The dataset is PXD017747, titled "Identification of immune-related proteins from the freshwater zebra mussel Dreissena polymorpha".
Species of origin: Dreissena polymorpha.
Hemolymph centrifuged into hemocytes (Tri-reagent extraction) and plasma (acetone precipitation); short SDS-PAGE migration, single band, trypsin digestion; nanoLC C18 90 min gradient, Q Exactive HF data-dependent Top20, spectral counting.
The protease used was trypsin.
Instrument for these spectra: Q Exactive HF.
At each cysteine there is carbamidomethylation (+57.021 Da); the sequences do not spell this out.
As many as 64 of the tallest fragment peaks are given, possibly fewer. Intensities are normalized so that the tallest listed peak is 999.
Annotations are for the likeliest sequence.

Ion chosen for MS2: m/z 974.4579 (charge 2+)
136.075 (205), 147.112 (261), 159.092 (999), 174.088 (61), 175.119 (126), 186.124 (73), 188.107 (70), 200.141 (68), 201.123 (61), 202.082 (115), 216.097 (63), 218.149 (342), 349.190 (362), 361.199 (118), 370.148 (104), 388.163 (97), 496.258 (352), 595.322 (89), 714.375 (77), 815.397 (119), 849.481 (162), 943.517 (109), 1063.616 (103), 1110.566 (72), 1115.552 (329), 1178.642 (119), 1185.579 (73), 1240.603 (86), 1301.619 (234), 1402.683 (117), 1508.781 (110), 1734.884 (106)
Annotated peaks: 136.075 -> Imm-Y; 147.112 -> y1; 159.092 -> Imm-W; 174.088 -> a2; 186.124 -> KG internal; 200.141 -> y2-18; 201.123 -> y2-17; 202.082 -> b2; 218.149 -> y2; 349.190 -> y3; 370.148 -> b3-18; 388.163 -> b3; 496.258 -> y4; 595.322 -> y5; 943.517 -> y8; 1115.552 -> y10; 1301.619 -> y11; 1402.683 -> y12
Peptide candidates:
1. NSWGTTWGDKGYVFMAK (99%)
Modified residues: none; Molecular formula: C90H126N22O25S; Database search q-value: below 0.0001; Residues the ladder does not order: N1-S2, G4-T5, G8-D9, K10-Y12